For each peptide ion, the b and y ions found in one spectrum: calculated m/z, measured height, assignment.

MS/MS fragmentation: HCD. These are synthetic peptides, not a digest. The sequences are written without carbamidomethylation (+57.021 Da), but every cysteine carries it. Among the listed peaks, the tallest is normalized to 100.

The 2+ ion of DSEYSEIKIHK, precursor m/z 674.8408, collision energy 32
147.113	45	y1
203.066	38	b2
284.172	55	y2
332.109	62	b3
397.256	28	y3
427.758	10	y7++
495.172	16	b4
509.290	36	y8++
525.351	37	y4
573.811	23	y9++
601.788	9	b10++
617.327	25	y10++
638.435	27	y5
711.247	12	b6
767.477	22	y6
824.331	10	b7
854.509	100	y7
952.426	5	b8
1017.573	58	y8
1065.510	21	b9
1146.615	10	y9
1202.569	15	b10

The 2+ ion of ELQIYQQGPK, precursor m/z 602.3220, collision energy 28
147.113	14	y1
243.134	13	b2
301.187	16	y3
371.193	28	b3
429.246	14	y4
481.259	14	y8++
484.277	6	b4
557.304	35	y5
720.367	100	y6
833.452	59	y7
961.510	30	y8

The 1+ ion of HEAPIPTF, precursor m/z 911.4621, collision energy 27
267.109	29	b2
338.146	40	b3
364.187	71	y3
548.283	100	b5
574.324	27	y5
645.361	14	y6

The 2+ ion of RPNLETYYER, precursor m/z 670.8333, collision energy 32
175.119	100	y1
254.161	7	b2
304.162	4	y2
356.193	2	b6++
368.204	3	b3
437.725	1	b7++
467.225	4	y3
481.288	3	b4
583.777	1	b9++
592.783	13	y9++
610.331	21	b5
630.288	6	y4
711.378	20	b6
731.336	24	y5
860.378	10	y6
874.442	36	b7
973.463	9	y7
1037.505	19	b8
1087.505	12	y8
1166.548	36	b9
1184.558	51	y9

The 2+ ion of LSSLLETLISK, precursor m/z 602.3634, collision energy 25
147.113	21	y1
201.123	78	b2
234.145	28	y2
288.155	16	b3
347.229	8	y3
401.239	23	b4
502.305	13	y9++
514.324	15	b5
561.361	29	y5
690.403	79	y6
803.487	100	y7
916.571	28	y8
1003.603	84	y9
1090.635	43	y10

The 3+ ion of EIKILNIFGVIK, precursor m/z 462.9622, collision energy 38
147.113	65	y1
243.134	2	b2
260.197	85	y2
282.181	3	y5++
356.224	1	b6++
359.265	11	y3
371.229	5	b3
416.287	100	y4
452.287	19	y8++
484.313	15	b4
563.355	71	y5
597.397	6	b5
711.440	8	b6
790.482	5	y7
824.524	1	b7
903.566	2	y8
1016.650	1	y9

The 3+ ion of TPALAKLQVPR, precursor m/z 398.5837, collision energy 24
175.119	3	y1
199.108	14	b2
270.145	7	b3
272.172	8	y2
306.695	3	y5++
370.742	8	y6++
371.240	11	y3
406.261	24	y7++
462.803	41	y8++
498.322	100	y9++
546.848	40	y10++
612.383	13	y5
740.478	5	y6
811.515	9	y7